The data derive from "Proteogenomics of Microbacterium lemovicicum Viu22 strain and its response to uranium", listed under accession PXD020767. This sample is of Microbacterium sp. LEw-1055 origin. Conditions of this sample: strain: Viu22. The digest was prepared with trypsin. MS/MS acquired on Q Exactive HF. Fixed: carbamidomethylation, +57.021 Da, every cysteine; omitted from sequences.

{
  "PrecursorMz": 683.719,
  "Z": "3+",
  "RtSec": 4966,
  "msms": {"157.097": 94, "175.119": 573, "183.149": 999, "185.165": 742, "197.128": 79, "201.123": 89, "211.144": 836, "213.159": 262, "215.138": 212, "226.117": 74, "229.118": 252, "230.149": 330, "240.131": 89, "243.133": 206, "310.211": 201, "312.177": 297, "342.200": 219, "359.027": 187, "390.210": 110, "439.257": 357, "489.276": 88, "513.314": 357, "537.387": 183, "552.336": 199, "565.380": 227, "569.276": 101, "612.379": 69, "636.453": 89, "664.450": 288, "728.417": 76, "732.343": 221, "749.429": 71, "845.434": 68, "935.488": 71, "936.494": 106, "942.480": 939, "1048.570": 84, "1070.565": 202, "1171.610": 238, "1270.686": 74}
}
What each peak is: y_1 175.119, y_2 312.177, y_5 569.276, y_6 732.343, y_7 845.434, y_8 942.480, y_9 1070.565, y_10 1171.610, y_11 1270.686, internal-VPL 310.211, internal-LVE 342.200, internal-PLVE 439.257, internal-PLVEI 552.336
Matches:
1) AGVPLVEIVTKPIYGAEHR (99%)
Chemical formula: C94H153N25O26
Monoisotopic mass: 2048.1419 Da
Explained intensity: 37%
Backbone bonds with an ion: 9 of 18
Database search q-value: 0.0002
Precursor neutral mass: 2048.135 Da
Likely interfering peptide: IVDEGDGGQKLADFLVSQR (3+, m/z 683.02): b_2 213.159, y_3 390.210, y_4 489.276, y_6 749.429, y_8 935.488, y_9 1048.570